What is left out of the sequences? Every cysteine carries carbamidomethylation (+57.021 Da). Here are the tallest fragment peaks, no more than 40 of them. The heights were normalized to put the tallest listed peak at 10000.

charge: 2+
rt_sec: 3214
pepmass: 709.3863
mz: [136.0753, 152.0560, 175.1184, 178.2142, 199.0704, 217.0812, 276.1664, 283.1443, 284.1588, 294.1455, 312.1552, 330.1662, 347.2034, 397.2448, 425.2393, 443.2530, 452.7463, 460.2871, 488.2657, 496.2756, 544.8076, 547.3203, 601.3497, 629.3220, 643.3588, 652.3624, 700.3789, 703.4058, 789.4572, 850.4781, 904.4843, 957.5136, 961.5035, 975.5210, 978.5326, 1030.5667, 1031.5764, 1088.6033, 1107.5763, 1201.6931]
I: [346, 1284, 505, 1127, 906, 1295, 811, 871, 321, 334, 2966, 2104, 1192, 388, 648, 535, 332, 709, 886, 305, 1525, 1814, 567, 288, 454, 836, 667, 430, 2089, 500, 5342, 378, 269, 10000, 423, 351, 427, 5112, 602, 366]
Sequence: ESILADK(gg)SLATR [near certain]
Mods: a diglycine remnant of ubiquitin on K7 | Elemental formula: C59H104N18O22 | Precursor mass error: +0.6 ppm | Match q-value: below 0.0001 | Protein match: 26S proteasome non-ATPase regulatory subunit 10 (PSMD10, O75832) | Residues whose order the peaks leave open: E1-S2
Interpreted peaks: 175.1184: y1, 199.0704: b2-H2O, 217.0812: b2, 276.1664: y2, 312.1552: b3-H2O, 330.1662: b3, 347.2034: y3, 425.2393: b4-H2O, 443.2530: b4, 452.7463: y7 2+, 460.2871: y4, 488.2657: y8 2+, 496.2756: b5-H2O, 544.8076: y9 2+, 547.3203: y5, 601.3497: y10 2+, 700.3789: prec-H2O 2+, 789.4572: y6, 904.4843: y7, 957.5136: y8-H2O, 975.5210: y8, 1088.6033: y9, 1201.6931: y10

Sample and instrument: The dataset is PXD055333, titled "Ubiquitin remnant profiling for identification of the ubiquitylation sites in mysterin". The sample material stems from Homo sapiens. Sample conditions: strain: HEK293T; material: cells; genotype: mysterin wild type overexpression; extract: K-ε-GG ubiquitin remnant peptide enrichment. Proteolytic enzyme: trypsin. The fragmentation method was HCD, and the measurements were made on Orbitrap Fusion Lumos.